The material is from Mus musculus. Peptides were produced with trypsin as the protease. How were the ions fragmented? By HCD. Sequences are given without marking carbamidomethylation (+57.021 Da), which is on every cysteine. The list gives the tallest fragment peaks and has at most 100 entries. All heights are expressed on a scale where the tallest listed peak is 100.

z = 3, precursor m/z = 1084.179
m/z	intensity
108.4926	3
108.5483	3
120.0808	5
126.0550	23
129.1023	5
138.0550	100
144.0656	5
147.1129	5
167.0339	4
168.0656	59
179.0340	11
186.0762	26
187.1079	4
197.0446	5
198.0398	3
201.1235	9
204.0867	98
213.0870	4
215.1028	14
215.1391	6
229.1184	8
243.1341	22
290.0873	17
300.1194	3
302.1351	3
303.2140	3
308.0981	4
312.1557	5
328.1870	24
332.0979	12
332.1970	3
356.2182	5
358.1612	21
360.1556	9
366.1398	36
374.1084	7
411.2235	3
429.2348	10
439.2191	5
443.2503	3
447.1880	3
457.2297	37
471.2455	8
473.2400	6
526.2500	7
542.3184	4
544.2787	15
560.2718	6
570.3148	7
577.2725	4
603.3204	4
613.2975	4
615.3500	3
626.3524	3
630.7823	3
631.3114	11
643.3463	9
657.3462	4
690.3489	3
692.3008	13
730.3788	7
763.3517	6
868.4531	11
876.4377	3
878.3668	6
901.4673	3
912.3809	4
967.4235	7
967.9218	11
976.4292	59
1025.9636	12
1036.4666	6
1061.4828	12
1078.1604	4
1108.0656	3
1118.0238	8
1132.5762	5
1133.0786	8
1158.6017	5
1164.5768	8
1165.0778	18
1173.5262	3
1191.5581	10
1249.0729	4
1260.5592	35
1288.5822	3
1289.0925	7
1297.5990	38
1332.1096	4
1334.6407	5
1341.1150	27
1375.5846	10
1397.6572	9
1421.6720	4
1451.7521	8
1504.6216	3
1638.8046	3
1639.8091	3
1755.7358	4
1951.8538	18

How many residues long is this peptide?
The peptide is 29 residues long.

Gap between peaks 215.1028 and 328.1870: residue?
The interval measures 113.0842 and matches leucine or isoleucine (L/I), residue mass 113.0841.

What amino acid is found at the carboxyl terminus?
Lysine (K).

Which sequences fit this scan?
VDLEISPDFLAVPVGGHEN[+0.9840]SHCICGNERK
Estimated confidence: 0.99

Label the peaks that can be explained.
y1 at 147.1129, y2 at 303.2140, y5 at 603.3204, y6 at 763.3517, y7 at 876.4377, y8 at 1036.4666, y9 at 1173.5262, y10 at 1260.5592, y10++ at 630.7823, y11 at 1375.5846, y12 at 1504.6216, y15 at 1755.7358, y15++ at 878.3668, y17 at 1951.8538, y17++ at 976.4292, y18++ at 1025.9636, y19++ at 1061.4828, y20++ at 1118.0238, y21++ at 1191.5581, y22++ at 1249.0729, y23++ at 1297.5990, y24++ at 1341.1150, y25++ at 1397.6572, b2 at 215.1028, b3 at 328.1870, b4 at 457.2297, b5 at 570.3148, b6 at 657.3462, y1-H2O at 129.1023, y17-H2O++ at 967.4235, y17-NH3++ at 967.9218, y23-H2O++ at 1288.5822, y23-NH3++ at 1289.0925, y24-H2O++ at 1332.1096, b4-H2O at 439.2191, a2 at 187.1079, a4 at 429.2348, a5 at 542.3184, int(SPD) at 300.1194, int(FLA) at 332.1970, int(LEI) at 356.2182, int(DLE) at 358.1612, int(PDF) at 360.1556, int(LEIS) at 443.2503, int(SPDF) at 447.1880, int(DLEI) at 471.2455, int(PDFL) at 473.2400, int(PDFLA) at 544.2787, int(PVGGHE) at 577.2725, int(PDFLAV) at 643.3463, immonium F at 120.0808